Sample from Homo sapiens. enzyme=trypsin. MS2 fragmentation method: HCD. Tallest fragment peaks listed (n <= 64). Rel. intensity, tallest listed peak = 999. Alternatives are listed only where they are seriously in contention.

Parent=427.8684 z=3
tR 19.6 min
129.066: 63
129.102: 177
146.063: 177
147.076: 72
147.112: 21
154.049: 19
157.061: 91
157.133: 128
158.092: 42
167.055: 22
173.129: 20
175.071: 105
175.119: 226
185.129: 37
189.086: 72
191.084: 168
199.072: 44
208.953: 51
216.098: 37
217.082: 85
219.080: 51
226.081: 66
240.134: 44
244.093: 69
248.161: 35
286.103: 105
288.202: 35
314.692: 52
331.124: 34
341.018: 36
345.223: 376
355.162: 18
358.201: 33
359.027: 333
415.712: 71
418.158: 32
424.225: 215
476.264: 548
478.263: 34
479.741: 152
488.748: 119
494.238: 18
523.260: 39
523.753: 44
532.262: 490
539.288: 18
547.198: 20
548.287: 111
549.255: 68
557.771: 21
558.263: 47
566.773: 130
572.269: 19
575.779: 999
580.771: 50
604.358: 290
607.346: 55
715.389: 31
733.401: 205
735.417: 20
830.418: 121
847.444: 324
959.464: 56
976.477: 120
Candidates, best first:
  MSSENEKMGIR - very high, 99%
Modifications: none; Calculated mass: 1280.5853 Da; Intensity explained: 75%; Backbone bonds with an ion: 10 of 10; Protein: Calcium-binding and coiled-coil domain-containing protein 2 (CALCOCO2, Q13137); Taxon: Homo sapiens; Order not shown by the fragments: none
Ion assignments:
175.119: y1
288.202: y2
345.223: y3
476.264: y4
604.358: y5
733.401: y6
847.444: y7
424.225: y7(2+)
976.477: y8
488.748: y8(2+)
532.262: y9(2+)
575.779: y10(2+)
219.080: b2
158.092: y1-NH3
715.389: y6-H2O
358.201: y6-H2O(2+)
830.418: y7-NH3
415.712: y7-NH3(2+)
959.464: y8-NH3
479.741: y8-H2O(2+)
523.260: y9-H2O(2+)
523.753: y9-NH3(2+)
566.773: y10-H2O(2+)
191.084: a2
147.076: internal-SS-CO
157.061: internal-SS-H2O
175.071: internal-SS
189.086: internal-SE-CO
199.072: internal-SE-H2O
216.098: internal-EN-CO
217.082: internal-SE
226.081: internal-EN-H2O
244.093: internal-EN
331.124: internal-SEN
418.158: internal-SSEN